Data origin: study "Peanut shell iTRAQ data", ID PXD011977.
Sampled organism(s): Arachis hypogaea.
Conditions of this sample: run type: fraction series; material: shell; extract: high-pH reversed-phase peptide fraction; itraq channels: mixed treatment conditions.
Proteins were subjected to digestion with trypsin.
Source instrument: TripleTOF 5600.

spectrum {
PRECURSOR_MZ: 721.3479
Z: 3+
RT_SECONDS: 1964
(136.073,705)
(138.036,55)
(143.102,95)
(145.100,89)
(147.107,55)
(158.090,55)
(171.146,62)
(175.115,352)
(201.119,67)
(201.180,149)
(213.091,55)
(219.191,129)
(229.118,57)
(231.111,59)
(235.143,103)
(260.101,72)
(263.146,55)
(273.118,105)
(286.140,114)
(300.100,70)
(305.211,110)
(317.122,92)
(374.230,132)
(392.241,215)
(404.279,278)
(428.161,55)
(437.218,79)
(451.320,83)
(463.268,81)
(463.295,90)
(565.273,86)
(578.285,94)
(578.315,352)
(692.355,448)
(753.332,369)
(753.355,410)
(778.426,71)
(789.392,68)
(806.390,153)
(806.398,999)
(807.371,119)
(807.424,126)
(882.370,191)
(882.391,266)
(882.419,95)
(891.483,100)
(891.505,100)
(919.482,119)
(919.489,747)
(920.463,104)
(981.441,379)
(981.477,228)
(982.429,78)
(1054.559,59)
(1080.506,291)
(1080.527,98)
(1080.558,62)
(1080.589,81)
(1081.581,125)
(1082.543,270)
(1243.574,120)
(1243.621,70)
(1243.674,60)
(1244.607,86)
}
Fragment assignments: y3 +FDR 437.22, y4 +Q 565.27, y6 +GM 753.33, y7 +E 882.37, y8 +V 981.44, y9 +V 1080.51, y10 +Y 1243.57, b1 +(itraq8)-S 392.24, b3 +AD 578.32, b4 +N 692.36, b5 +N 806.40, b6 +L 919.48, b7 +Y 1082.54, y1-17 158.09, y2-17 273.12, a6 891.48, int. VE 229.12, int. VEG 286.14, imm. Y 136.07, intact tag 305.21
Plausible peptides:
  (itraq8)-SADNNLYVVEGMQFDR 0.99
PTMs: an iTRAQ 8-plex tag on the N-terminus; Chemical formula: C86[13C]7H144N25[15N]O31S; Calculated mass: 2161.0417 Da; Error: -9.2 ppm; Backbone bonds with an ion: 11 of 15; Observed mass: 2161.022 Da; Stretches of unproven order: A2-D3, G11-M12, F14-R16